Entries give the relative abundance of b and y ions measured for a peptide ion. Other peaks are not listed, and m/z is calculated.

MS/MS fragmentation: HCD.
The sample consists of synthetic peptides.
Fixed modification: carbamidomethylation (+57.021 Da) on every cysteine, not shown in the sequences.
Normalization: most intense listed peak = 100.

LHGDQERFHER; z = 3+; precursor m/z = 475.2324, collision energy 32
175.12 | 17 <y1>
212.10 | 1 <b4++>
251.15 | 20 <b2>
304.16 | 1 <y2>
372.70 | 4 <y5++>
423.20 | 1 <b4>
437.22 | 1 <y6++>
441.22 | 2 <y3>
492.24 | 4 <b8++>
501.25 | 21 <y7++>
551.26 | 1 <b5>
558.76 | 4 <y8++>
560.77 | 1 <b9++>
587.27 | 100 <y9++>
588.29 | 12 <y4>
625.29 | 1 <b10++>
655.80 | 15 <y10++>

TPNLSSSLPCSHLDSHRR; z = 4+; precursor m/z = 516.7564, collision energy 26
175.12 | 2 <y1>
199.11 | 3 <b2>
278.16 | 7 <y4++>
307.50 | 1 <y7+++>
313.15 | 1 <b3>
335.67 | 1 <y5++>
392.21 | 1 <y6++>
422.20 | 53 <y10+++>
426.23 | 3 <b4>
459.90 | 2 <y11+++>
460.74 | 2 <y7++>
488.91 | 1 <y12+++>
504.26 | 8 <y8++>
513.27 | 2 <b5>
517.92 | 1 <y13+++>
546.93 | 4 <y14+++>
555.31 | 2 <y4>
584.28 | 12 <y9++>
584.63 | 1 <y15+++>
600.30 | 1 <b6>
630.64 | 1 <b17+++>
632.80 | 100 <y10++>
654.99 | 1 <y17+++>
687.33 | 11 <b7>
689.34 | 4 <y11++>
732.86 | 4 <y12++>
755.35 | 2 <b14++>
776.38 | 3 <y13++>
783.42 | 1 <y6>
800.41 | 3 <b8>
819.89 | 7 <y14++>

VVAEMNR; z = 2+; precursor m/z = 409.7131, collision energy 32
175.12 | 54 <y1>
199.14 | 20 <b2>
420.20 | 18 <y3>
549.24 | 10 <y4>
620.28 | 100 <y5>
719.35 | 16 <y6>

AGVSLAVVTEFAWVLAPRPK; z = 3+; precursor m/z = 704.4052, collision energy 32
129.07 | 7 <b2>
147.11 | 21 <y1>
228.13 | 29 <b3>
244.17 | 9 <y2>
315.17 | 12 <b4>
497.32 | 86 <y4>
499.29 | 8 <b6>
568.36 | 94 <y5>
598.36 | 7 <b7>
681.44 | 100 <y6>
707.90 | 26 <y12++>
757.43 | 35 <y13++>
780.51 | 72 <y7>
806.96 | 26 <y14++>
842.48 | 45 <y15++>
899.02 | 16 <y16++>
942.54 | 37 <y17++>
966.59 | 73 <y8>
1037.63 | 48 <y9>
1184.69 | 39 <y10>
1313.74 | 30 <y11>
1414.78 | 41 <y12>
1513.85 | 25 <y13>
1612.92 | 6 <y14>

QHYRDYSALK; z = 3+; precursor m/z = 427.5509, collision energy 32
147.11 | 100 <y1>
260.20 | 16 <y2>
266.12 | 3 <b2>
293.15 | 3 <b4++>
331.23 | 7 <y3>
350.66 | 1 <b5++>
418.27 | 12 <y4>
426.73 | 11 <y7++>
429.19 | 1 <b3>
432.19 | 2 <b6++>
475.71 | 3 <b7++>
508.26 | 33 <y8++>
511.23 | 4 <b8++>
567.77 | 9 <b9++>
576.79 | 10 <y9++>
581.33 | 5 <y5>
585.29 | 2 <b4>
696.36 | 3 <y6>
863.38 | 1 <b6>
950.41 | 2 <b7>
1021.45 | 5 <b8>

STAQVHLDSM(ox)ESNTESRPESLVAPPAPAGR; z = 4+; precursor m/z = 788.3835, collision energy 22
175.12 | 1 <y1>
189.09 | 1 <b2>
284.66 | 3 <y6++>
333.19 | 100 <y7++>
368.71 | 12 <y8++>
400.23 | 3 <y4>
471.27 | 1 <y5>
568.32 | 21 <y6>
608.27 | 3 <b11++>
624.31 | 1 <b6>
651.79 | 5 <b12++>
665.37 | 56 <y7>
705.98 | 2 <b19+++>
708.81 | 1 <b13++>
734.99 | 4 <b20+++>
736.41 | 12 <y8>
752.92 | 3 <y15++>
759.33 | 4 <b14++>
772.69 | 5 <b21+++>
805.71 | 12 <b22+++>
817.44 | 3 <y16++>
823.85 | 2 <b15++>
829.39 | 6 <b23+++>
835.48 | 2 <y9>
852.42 | 2 <b8>
867.96 | 1 <y17++>
945.42 | 3 <b17++>
1101.98 | 5 <b20++>
1158.52 | 18 <b21++>
1208.06 | 13 <b22++>
1243.58 | 29 <b23++>

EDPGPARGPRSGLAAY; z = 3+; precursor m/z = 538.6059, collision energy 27
182.08 | 100 <y1>
245.08 | 13 <b2>
253.12 | 22 <y2>
324.16 | 1 <y3>
399.15 | 1 <b4>
559.81 | 18 <y11++>
608.33 | 7 <y12++>
636.84 | 17 <y13++>
645.83 | 3 <b13++>
681.35 | 19 <b14++>
685.37 | 87 <y14++>
716.87 | 38 <b15++>
742.88 | 2 <y15++>

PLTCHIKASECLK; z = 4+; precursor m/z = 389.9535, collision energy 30
147.11 | 100 <y1>
211.14 | 25 <b2>
260.20 | 31 <y2>
305.14 | 7 <b5++>
312.19 | 6 <b3>
418.22 | 25 <y7++>
420.23 | 71 <y3>
449.56 | 8 <y11+++>
474.76 | 7 <y8++>
487.25 | 6 <y12+++>
543.29 | 41 <y9++>
549.27 | 28 <y4>
609.28 | 28 <b5>
623.31 | 37 <y10++>
636.30 | 36 <y5>
673.83 | 59 <y11++>
707.34 | 54 <y6>
722.37 | 8 <b6>
835.43 | 43 <y7>
948.52 | 7 <y8>

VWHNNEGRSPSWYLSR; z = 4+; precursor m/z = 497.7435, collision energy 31
175.12 | 17 <y1>
188.12 | 2 <y3++>
262.15 | 42 <y2>
269.65 | 6 <y4++>
286.15 | 5 <b2>
360.84 | 2 <b9+++>
375.24 | 100 <y3>
422.20 | 2 <b11+++>
423.21 | 14 <b3>
537.26 | 4 <b4>
538.30 | 79 <y4>
540.75 | 8 <b9++>
568.27 | 39 <y14+++>
576.30 | 4 <y9++>
589.28 | 5 <b10++>
604.81 | 34 <y10++>
630.30 | 21 <y15+++>
632.79 | 66 <b11++>
651.30 | 3 <b5>
669.33 | 9 <y11++>
724.38 | 12 <y5>
725.83 | 13 <b12++>
726.35 | 20 <y12++>
783.38 | 41 <y13++>
851.91 | 9 <y14++>
1080.50 | 2 <b9>
1264.58 | 4 <b11>

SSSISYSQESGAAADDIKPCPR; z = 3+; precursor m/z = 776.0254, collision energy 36
175.07 | 14 <b2>
175.12 | 10 <y1>
262.10 | 13 <b3>
272.17 | 14 <y2>
329.18 | 10 <y5++>
375.19 | 4 <b4>
432.20 | 4 <y3>
462.22 | 5 <b5>
500.75 | 4 <y8++>
529.26 | 100 <y4>
536.27 | 8 <y9++>
571.78 | 11 <y10++>
607.30 | 5 <y11++>
635.81 | 7 <y12++>
657.35 | 30 <y5>
679.33 | 20 <y13++>
743.85 | 7 <y14++>
770.43 | 43 <y6>
807.88 | 4 <y15++>
851.40 | 12 <y16++>
885.46 | 34 <y7>
932.93 | 3 <y17++>
976.44 | 6 <y18++>
1000.49 | 27 <y8>
1071.53 | 37 <y9>
1142.56 | 39 <y10>
1213.60 | 14 <y11>
1270.62 | 22 <y12>
1357.65 | 31 <y13>
1486.70 | 13 <y14>